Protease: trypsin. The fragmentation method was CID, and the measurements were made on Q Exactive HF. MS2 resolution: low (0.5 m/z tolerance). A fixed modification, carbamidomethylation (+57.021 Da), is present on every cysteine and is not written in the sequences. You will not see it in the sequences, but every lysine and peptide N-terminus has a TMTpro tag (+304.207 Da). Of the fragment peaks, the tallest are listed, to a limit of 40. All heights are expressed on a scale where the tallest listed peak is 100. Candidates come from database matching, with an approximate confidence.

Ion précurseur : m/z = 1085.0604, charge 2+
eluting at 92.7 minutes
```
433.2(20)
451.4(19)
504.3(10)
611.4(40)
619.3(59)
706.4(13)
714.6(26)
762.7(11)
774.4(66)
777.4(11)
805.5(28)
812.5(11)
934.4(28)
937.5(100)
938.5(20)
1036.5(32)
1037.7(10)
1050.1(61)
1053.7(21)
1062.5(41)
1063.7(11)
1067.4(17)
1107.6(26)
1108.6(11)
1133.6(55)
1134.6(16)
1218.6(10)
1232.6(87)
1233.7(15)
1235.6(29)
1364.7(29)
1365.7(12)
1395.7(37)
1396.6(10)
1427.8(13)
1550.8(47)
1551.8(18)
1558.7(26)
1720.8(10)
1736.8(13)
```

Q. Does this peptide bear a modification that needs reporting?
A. No modification to report.

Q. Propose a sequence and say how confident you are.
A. QADSVEQAVYYCK (prob. 0.99)

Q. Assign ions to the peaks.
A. b1 = 433.2; y1 = 451.4; b2 = 504.3; y2 = 611.4; b3 = 619.3; b4 = 706.4; y3 = 774.4; a5 = 777.4; b5 = 805.5; b6 = 934.4; y4 = 937.5; y4 iso1 = 938.5; y5 = 1036.5; y5 iso1 = 1037.7; b7 = 1062.5; b7 iso1 = 1063.7; y6 = 1107.6; y6 iso1 = 1108.6; b8 = 1133.6; b8 iso1 = 1134.6; y7-NH3 = 1218.6; b9 = 1232.6; b9 iso1 = 1233.7; y7 = 1235.6; y8 = 1364.7; y8 iso1 = 1365.7; b10 = 1395.7; b10 iso1 = 1396.6; y10 = 1550.8; y10 iso1 = 1551.8; b11 = 1558.7; y12 = 1736.8

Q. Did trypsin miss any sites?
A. The peptide contains none.